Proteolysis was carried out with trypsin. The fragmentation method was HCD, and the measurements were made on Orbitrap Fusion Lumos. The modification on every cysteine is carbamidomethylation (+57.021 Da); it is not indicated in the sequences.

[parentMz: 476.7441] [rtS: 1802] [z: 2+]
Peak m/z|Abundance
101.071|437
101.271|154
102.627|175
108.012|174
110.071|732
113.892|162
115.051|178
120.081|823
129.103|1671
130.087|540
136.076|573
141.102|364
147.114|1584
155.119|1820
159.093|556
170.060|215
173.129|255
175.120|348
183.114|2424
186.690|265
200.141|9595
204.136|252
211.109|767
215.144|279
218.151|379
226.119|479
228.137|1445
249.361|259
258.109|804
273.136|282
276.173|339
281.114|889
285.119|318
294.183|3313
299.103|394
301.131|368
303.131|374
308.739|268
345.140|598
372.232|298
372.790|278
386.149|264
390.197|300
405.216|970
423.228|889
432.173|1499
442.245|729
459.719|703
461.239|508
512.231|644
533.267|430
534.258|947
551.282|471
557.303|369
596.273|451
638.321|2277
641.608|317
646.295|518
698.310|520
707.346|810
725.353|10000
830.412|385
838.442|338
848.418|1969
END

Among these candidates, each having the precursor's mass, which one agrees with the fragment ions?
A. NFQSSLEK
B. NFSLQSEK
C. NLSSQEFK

NLSSQEFK, candidate C. Compare the matched b and y ions: 2 for A, 2 for B and 8 for C.

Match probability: 0.99
Identified fragments:
y6: 725.353
a2: 200.141
y2: 294.183
y5: 638.321
y1-H2O: 129.103
y1: 147.114
b2: 228.137
y3-H2O: 405.216
y4-NH3: 534.258
y3: 423.228
F immonium: 120.081
y6-H2O: 707.346
int(QE): 258.109
b2-NH3: 211.109
y1-NH3: 130.087
y4: 551.282
Q immonium: 101.071
int(SSQ): 303.131
y2-H2O: 276.173
y7: 838.442
int(SSQ-H2O): 285.119